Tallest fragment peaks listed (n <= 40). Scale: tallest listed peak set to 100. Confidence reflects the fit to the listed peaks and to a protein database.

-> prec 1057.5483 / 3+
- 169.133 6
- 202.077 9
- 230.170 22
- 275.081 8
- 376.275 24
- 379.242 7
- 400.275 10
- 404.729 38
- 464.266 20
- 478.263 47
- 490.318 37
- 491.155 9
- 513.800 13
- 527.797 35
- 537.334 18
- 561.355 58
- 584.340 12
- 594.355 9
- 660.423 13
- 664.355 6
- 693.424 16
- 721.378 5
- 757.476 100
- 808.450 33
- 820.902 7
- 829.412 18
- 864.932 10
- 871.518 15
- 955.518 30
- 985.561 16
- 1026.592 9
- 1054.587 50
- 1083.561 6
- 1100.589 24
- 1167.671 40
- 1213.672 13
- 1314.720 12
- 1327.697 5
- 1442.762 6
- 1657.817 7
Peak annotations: 376.275 [y1 +K(tmt)], 490.318 [y2 +N], 561.355 [y3 +A], 660.423 [y4 +V], 757.476 [y5 +P], 379.242 [y5^2+], 871.518 [y6 +N], 985.561 [y7 +N], 1100.589 [y8 +D], 1213.672 [y9 +L], 1314.720 [y10 +T], 400.275 [b2 +(tmt)-GI], 537.334 [b3 +H], 594.355 [b4 +G], 693.424 [b5 +V], 808.450 [b6 +D], 404.729 [b6^2+], 955.518 [b7 +F], 478.263 [b7^2+], 1054.587 [b8 +V], 527.797 [b8^2+], 1167.671 [b9 +I], 584.340 [b9^2+], 1327.697 [b10 +C(cam)], 664.355 [b10^2+], 721.378 [b11^2+ +N], 1657.817 [b13 +TD], 829.412 [b13^2+], 864.932 [b14^2+ +A], 1083.561 [y8-NH3], 820.902 [b13-NH3^2+], 1026.592 [a8], 275.081 [int(C(cam)N)], 491.155 [int(C(cam)NTD)], 230.170 [tag ion]
First choice: (tmt)-GIHGVDFVIC(cam)NTDAQTLDNNPVANK(tmt) (high)
Mods: a TMT 6/10/11-plex tag on the N-terminus, carbamidomethylation on C10 and a TMT 6/10/11-plex tag on K25; Molecular formula: C131[13C]8H222N36[15N]2O44S; Precursor error: -0.0 ppm; Share of listed intensity explained: 93%; Bond coverage: 22 of 24; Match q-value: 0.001; Order taken from the database: G1-I2, T12-D13

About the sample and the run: The biological material was derived from Chryseobacterium sp. P567. Cells lysed in 8 M urea/1% SDS with sonication, BCA quantified, reduced, alkylated, digested; peptides TMT-labelled, pooled, fractionated by high-pH C18 UPLC; fractions analysed on Orbitrap Exploris 480. The sample: strain: WX1; material: cells; time: 24 h; medium: doxycycline degradation medium. Peptides were generated by digestion with trypsin. Spectra were recorded on Orbitrap Exploris 480 using HCD fragmentation.